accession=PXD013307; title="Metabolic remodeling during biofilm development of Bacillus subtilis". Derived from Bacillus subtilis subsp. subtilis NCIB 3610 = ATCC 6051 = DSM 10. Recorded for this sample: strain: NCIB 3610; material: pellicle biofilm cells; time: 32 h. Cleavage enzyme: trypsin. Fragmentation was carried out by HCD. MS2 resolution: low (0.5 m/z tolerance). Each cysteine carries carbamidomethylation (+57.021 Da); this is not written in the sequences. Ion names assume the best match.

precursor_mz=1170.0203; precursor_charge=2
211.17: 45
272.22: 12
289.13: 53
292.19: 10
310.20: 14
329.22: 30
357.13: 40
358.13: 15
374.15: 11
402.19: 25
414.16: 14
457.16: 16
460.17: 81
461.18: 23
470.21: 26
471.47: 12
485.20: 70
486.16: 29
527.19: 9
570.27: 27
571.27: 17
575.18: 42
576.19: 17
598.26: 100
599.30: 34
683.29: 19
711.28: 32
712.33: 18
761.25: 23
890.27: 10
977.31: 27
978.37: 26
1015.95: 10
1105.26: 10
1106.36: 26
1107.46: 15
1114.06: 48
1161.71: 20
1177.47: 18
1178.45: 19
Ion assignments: 211.17 is b2 | 272.22 is y2 | 292.19 is b3-H2O | 310.20 is b3 | 329.22 is y3 | 460.17 is y4 | 461.18 is y4+i | 470.21 is b4 | 527.19 is b5 | 570.27 is a6 | 575.18 is y5 | 576.19 is y5+i | 598.26 is b6 | 599.30 is b6+i | 683.29 is a7 | 711.28 is b7 | 712.33 is b7+i | 761.25 is y7 | 890.27 is y8 | 977.31 is y9 | 1106.36 is y10 | 1107.46 is y10+i | 1177.47 is y11
Best candidate: IPVCGAISSYNAESEADDMGPR [very high, 99%]
Mass error: +2.3 ppm
Explained intensity: 60%
Taxon: Bacillus subtilis
Observed mass: 2338.026 Da